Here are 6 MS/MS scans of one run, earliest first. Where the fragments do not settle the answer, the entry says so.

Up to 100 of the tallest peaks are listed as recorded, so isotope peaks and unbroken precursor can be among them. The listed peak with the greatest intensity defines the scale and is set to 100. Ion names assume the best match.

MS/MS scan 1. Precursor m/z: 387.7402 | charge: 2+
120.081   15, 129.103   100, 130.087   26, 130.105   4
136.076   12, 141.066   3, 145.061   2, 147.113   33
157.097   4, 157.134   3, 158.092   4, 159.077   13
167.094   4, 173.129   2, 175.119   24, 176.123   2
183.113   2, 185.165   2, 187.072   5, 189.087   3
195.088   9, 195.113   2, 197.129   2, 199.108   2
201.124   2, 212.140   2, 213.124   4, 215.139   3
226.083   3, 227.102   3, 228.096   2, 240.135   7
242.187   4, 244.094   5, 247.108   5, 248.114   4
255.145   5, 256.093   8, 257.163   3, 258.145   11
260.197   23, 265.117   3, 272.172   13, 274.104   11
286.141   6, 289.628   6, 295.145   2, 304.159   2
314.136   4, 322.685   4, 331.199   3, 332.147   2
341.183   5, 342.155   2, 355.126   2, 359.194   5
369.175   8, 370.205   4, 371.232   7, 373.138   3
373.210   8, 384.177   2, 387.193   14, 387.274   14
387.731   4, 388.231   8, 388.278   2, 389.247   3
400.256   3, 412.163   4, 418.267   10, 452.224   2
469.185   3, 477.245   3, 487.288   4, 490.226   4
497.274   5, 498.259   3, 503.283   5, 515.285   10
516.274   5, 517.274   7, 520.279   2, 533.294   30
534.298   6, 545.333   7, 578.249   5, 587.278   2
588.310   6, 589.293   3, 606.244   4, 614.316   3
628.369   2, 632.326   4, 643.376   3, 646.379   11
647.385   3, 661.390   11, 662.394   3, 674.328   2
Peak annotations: none made
Candidates: no confident match
Neutral mass: 773.466 Da

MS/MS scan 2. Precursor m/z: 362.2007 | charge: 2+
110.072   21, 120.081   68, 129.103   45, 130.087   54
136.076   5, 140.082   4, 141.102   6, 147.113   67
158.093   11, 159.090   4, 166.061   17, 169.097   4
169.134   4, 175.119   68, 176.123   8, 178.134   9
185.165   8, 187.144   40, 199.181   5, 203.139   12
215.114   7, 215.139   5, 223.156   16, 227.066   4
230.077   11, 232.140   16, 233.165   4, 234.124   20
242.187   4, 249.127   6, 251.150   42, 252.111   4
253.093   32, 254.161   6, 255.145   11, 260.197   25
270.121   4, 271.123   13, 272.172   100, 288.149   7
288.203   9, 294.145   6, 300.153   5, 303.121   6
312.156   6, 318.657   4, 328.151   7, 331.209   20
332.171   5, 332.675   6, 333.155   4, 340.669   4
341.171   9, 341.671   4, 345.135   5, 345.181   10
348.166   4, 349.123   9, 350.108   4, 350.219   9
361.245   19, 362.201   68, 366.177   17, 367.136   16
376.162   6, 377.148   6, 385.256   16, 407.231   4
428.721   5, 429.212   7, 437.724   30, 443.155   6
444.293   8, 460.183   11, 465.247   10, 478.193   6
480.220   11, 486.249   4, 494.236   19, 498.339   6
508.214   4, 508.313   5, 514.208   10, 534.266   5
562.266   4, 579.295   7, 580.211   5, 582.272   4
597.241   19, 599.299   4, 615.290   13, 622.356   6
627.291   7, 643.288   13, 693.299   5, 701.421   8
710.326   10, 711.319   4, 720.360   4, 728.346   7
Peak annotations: none made
Candidates: no confident match
Neutral mass: 722.387 Da
Seems to contain ions of: VLHDNFTIK [z=3] - 147.113 is y1, 260.197 is y2, 350.219 is b3, 361.245 is y3, 465.247 is b4, 508.313 is y4, 622.356 is y5

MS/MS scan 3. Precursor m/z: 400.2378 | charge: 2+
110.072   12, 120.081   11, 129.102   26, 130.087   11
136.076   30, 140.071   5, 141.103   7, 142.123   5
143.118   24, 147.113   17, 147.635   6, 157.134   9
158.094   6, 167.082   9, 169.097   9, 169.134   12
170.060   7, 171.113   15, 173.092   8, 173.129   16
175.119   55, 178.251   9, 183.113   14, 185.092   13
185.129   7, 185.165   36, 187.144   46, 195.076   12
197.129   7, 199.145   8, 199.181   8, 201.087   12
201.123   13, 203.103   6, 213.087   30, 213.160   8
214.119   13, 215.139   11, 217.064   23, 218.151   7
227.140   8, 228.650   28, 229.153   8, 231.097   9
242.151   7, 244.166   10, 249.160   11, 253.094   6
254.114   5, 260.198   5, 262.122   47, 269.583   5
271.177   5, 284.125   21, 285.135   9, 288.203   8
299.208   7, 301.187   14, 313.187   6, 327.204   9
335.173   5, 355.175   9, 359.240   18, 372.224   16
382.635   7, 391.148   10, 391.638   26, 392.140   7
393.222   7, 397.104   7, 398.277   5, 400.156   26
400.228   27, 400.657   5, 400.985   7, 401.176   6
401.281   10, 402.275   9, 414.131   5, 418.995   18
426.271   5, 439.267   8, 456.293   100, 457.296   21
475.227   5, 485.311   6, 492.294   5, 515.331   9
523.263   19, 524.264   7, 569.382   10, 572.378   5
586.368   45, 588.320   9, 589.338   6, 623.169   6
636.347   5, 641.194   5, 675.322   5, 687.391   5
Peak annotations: 175.119 is y1 +R, 288.203 is y2 +L, 359.240 is y3 +A, 456.293 is y4 +P, 228.650 is y4²⁺, 569.382 is y5 +I, 231.097 is b2 +ET, 158.094 is y1-NH3, 271.177 is y2-NH3, 439.267 is y4-NH3, 327.204 is y6-NH3²⁺, 213.087 is b2-H2O, 203.103 is a2, 229.153 is y4²⁺+i, 457.296 is y4+i
Candidates:
* ETIPALR - moderate
Neutral mass: 798.461 Da

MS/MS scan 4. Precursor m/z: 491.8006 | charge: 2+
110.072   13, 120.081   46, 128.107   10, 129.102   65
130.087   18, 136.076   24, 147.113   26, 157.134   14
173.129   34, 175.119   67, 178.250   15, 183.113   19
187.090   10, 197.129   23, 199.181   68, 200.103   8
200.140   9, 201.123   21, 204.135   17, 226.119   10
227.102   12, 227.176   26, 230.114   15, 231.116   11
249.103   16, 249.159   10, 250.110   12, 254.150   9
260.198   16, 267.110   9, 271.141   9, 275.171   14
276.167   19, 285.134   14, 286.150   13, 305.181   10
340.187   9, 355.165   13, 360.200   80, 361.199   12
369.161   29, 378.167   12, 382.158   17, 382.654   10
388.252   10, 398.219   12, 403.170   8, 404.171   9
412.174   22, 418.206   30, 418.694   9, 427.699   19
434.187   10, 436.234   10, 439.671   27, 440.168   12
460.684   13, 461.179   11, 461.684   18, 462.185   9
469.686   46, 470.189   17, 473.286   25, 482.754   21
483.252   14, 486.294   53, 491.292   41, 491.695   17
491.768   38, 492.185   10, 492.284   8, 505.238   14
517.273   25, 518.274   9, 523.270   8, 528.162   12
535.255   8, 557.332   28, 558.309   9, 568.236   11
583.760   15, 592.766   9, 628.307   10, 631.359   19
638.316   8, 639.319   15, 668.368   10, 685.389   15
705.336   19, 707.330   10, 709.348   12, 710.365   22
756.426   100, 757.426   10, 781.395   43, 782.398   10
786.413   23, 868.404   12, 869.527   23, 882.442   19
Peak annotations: 175.119 is y1 +R, 685.389 is y5, 756.426 is y6 +A, 227.176 is b2 +LI, 668.368 is y5-NH3, 199.181 is a2, 757.426 is y6+i
Candidates:
* LIAARPWR - very weak
Neutral mass: 981.587 Da

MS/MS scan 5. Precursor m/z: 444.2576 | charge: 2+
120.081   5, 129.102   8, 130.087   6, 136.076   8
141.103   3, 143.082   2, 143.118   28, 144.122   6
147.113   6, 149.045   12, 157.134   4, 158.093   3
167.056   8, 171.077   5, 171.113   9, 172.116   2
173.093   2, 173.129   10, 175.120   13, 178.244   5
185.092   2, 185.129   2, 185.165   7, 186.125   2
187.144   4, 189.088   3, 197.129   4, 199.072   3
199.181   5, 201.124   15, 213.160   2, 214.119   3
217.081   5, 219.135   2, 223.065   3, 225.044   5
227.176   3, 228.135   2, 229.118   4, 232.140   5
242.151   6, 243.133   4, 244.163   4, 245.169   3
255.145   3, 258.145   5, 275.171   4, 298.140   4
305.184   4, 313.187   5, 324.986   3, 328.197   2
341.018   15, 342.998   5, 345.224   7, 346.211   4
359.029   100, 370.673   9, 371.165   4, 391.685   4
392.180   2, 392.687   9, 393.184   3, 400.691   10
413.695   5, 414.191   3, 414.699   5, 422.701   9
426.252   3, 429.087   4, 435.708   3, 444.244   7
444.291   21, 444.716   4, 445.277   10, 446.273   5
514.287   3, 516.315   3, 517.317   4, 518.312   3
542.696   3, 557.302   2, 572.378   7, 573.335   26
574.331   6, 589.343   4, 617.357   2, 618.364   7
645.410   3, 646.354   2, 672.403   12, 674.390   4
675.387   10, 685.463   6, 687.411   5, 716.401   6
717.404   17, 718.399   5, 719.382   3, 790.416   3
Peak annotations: 175.120 is y1 +R, 518.312 is y4 +FPV, 589.343 is y5 +A, 717.404 is y6 +Q, 171.113 is b2 +GL, 158.093 is y1-NH3, 143.118 is a2, 120.081 is imm(F), 144.122 is a2+i, 172.116 is b2+i
Candidates:
* GLQAFPVR - very weak
Neutral mass: 886.501 Da

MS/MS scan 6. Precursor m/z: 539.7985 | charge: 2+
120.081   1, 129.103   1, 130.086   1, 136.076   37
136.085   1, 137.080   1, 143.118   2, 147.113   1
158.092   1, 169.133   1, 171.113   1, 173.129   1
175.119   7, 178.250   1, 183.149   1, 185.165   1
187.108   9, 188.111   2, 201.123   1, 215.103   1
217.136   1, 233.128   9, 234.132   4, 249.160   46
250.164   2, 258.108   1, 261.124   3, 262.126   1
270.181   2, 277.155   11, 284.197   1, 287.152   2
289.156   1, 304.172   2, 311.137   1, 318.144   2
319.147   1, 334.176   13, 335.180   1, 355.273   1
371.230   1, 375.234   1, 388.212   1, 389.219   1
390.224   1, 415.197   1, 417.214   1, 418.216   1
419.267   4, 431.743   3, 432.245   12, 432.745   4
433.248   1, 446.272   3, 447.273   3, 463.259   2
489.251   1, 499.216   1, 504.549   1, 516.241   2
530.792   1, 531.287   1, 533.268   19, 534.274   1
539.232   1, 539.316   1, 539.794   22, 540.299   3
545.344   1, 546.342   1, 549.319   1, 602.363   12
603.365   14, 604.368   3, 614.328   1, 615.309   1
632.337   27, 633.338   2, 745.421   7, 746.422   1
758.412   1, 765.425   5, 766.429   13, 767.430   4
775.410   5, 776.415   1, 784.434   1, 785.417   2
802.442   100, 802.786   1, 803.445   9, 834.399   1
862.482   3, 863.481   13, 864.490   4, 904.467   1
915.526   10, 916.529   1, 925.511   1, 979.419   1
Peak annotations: 175.119 is y1 +R, 533.268 is y4 +TQE, 632.337 is y5 +V, 745.421 is y6 +L, 802.442 is y7 +G, 915.526 is y8 +L, 277.155 is b2 +YL, 334.176 is b3 +G, 158.092 is y1-NH3, 415.197 is y3-NH3, 516.241 is y4-NH3, 614.328 is y5-H2O, 615.309 is y5-NH3, 784.434 is y7-H2O, 785.417 is y7-NH3, 758.412 is b7-NH3, 249.160 is a2, 530.792 is p-H2O²⁺, 531.287 is p-NH3²⁺, 539.794 is p²⁺, 143.118 is int. LG-CO, 171.113 is int. LG, 173.129 is int. VT-CO, 201.123 is int. VT, 258.108 is int. QE, 270.181 is int. GLV, 284.197 is int. LGL, 371.230 is int. GLVT, 136.076 is imm(Y), 137.080 is imm(Y)+i, 250.164 is a2+i, 335.180 is b3+i, 534.274 is y4+i, 540.299 is p²⁺+i, 633.338 is y5+i, 746.422 is y6+i, 803.445 is y7+i, 916.529 is y8+i
Candidates:
* YLGLVTQER - very strong
Formula: C48H79N13O15 | Cleavages seen: 6 of 8 | Neutral mass: 1077.582 Da | Stretches of unproven order: T6-E8

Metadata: The specimen is from Moorella thermoacetica ATCC 39073. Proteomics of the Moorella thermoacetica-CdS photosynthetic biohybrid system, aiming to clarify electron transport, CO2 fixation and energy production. Conditions of this sample: strain: ATCC 39073. Proteolysis was carried out with trypsin. Setup: Orbitrap Fusion Lumos, HCD.